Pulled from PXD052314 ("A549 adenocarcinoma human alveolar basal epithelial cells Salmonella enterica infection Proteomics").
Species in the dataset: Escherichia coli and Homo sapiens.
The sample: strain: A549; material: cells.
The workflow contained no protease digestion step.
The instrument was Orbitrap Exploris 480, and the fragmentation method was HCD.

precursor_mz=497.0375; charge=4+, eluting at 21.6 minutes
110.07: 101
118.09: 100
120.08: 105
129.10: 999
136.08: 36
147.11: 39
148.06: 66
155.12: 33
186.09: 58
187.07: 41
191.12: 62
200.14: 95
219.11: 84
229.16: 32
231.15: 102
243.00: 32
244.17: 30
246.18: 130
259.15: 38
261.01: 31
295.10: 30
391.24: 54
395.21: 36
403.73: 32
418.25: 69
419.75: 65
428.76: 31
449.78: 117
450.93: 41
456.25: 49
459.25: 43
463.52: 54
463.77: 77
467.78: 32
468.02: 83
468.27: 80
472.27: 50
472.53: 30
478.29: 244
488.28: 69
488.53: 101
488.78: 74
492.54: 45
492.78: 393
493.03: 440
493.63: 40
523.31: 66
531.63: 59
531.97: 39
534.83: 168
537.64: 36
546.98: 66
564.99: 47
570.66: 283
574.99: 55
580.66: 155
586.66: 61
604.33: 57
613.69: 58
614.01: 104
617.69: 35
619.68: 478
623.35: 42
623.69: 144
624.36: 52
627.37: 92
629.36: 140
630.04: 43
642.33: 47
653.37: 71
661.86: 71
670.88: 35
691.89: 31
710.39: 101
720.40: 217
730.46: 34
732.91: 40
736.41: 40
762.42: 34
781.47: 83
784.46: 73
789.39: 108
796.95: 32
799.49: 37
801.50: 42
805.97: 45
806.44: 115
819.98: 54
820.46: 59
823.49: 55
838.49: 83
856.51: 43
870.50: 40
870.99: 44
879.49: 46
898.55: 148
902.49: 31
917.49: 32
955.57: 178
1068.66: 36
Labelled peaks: 118.09 y1; 246.18 y2; 730.46 y6; 801.50 y7; 898.55 y8; 449.78 y8(2+); 955.57 y9; 478.29 y9(2+); 1068.66 y10; 534.83 y10(2+); 627.37 y12(2+); 691.89 y13(2+); 720.40 y14(2+); 784.46 y15(2+); 523.31 y15(3+); 819.98 y16(2+); 546.98 y16(3+); 570.66 y17(3+); 619.68 y18(3+); 418.25 b4; 395.21 b8(2+); 917.49 b9; 459.25 b9(2+); 806.44 b16(2+); 580.66 b17(3+); 623.35 b18(3+); 229.16 y2-NH3; 259.15 b2-NH3; 492.54 precursor-H2O(4+); 492.78 precursor-NH3(4+); 186.09 int(GQ); 187.07 int(GE); 191.12 int(FA-CO); 200.14 int(AK); 219.11 int(FA); 653.37 int(PAERAK); 120.08 imm F; 493.03 precursor-NH3(4+) M+1
Peptide: KFAAKGEGQLGPAERAKKV - 99%
Chemical formula: C88H149N27O25 | Calculated monoisotopic mass: 1984.1218 Da | Backbone bonds with an ion: 16 of 18 | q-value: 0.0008 | Organism: Homo sapiens